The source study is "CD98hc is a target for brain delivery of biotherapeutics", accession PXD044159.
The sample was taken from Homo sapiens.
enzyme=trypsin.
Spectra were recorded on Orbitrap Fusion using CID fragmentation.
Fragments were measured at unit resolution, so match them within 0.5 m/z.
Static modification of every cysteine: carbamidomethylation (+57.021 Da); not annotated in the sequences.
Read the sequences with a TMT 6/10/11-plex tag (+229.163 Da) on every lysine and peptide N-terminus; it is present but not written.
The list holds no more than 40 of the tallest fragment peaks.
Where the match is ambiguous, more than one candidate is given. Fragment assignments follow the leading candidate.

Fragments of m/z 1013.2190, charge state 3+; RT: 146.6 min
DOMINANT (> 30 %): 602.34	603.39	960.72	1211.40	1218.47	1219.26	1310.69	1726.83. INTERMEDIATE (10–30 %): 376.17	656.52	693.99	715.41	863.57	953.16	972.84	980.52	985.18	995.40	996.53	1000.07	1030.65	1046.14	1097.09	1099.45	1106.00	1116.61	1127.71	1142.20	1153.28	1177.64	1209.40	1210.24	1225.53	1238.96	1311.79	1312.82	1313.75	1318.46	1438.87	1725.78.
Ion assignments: y1 +K (376.17), y3 +PE (602.34), y4 +L (715.41), y8 (1116.61), y10 +PV (1312.82), b10 (1310.69), b11 +Q (1438.87), b14 +DAT (1725.78), b14²⁺ (863.57), b19²⁺ (1106.00), b21²⁺ +LL (1218.47), y8-NH3 (1099.45), b20-H2O²⁺ (1153.28), b9 or y20-H2O²⁺ (1211.40), y3+i (603.39), b10+i (1311.79), y10+i (1313.75)
Interpretation: NSAPEQELLVQDATPVSNSLLPEK, probability 0.90
Modifications: only the fixed ones
Chemical formula: C127[13C]8H223N31[15N]2O45
Calculated monoisotopic mass: 3036.6385 Da
Mass error: -1.1 ppm
Explained intensity: 48%
Species: Homo sapiens
Neutral mass: 3036.635 Da